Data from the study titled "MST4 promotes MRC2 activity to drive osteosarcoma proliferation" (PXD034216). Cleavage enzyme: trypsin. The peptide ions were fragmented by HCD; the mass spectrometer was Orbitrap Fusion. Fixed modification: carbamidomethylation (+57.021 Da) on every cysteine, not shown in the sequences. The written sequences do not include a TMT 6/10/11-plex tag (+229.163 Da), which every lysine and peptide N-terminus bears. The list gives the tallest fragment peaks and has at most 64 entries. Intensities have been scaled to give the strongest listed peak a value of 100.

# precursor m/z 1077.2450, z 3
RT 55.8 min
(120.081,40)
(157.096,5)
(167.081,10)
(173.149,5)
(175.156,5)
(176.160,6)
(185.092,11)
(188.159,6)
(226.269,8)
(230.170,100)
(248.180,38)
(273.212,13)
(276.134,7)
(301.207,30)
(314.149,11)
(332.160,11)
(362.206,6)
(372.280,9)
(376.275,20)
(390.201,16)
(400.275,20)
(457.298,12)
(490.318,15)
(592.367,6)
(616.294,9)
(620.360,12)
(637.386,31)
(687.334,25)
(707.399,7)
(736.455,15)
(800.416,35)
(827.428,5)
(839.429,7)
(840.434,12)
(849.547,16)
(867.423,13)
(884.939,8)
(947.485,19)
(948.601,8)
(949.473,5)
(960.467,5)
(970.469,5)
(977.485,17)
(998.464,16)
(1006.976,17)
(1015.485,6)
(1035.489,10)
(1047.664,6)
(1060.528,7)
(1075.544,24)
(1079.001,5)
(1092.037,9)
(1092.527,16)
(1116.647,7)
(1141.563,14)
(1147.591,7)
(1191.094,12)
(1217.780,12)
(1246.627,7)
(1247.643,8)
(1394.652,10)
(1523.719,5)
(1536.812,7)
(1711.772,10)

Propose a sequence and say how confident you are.
#1 AVGYSCMPSNKDEDGLVVLVFNK - firm, 99%

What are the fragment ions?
[(376.28, "y1"), (490.32, "y2"), (637.39, "y3"), (736.46, "y4"), (849.55, "y5"), (948.60, "y6"), (1217.78, "y9"), (301.21, "b1"), (400.28, "b2"), (457.30, "b3"), (620.36, "b4"), (707.40, "b5"), (867.42, "b6"), (998.46, "b7"), (827.43, "b11^2"), (884.94, "b12^2"), (949.47, "b13^2"), (1006.98, "b14^2"), (1035.49, "b15^2"), (1092.04, "b16^2"), (1141.56, "b17^2"), (1191.09, "b18^2"), (1247.64, "b19^2"), (273.21, "a1"), (372.28, "a2"), (592.37, "a4"), (839.43, "a6"), (970.47, "a7"), (157.10, "int(VG)"), (167.08, "int(PS-H2O)"), (185.09, "int(PS)"), (120.08, "F immonium"), (230.17, "intact tag")]

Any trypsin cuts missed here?
Missed cleavages: 1; C-terminal to K11.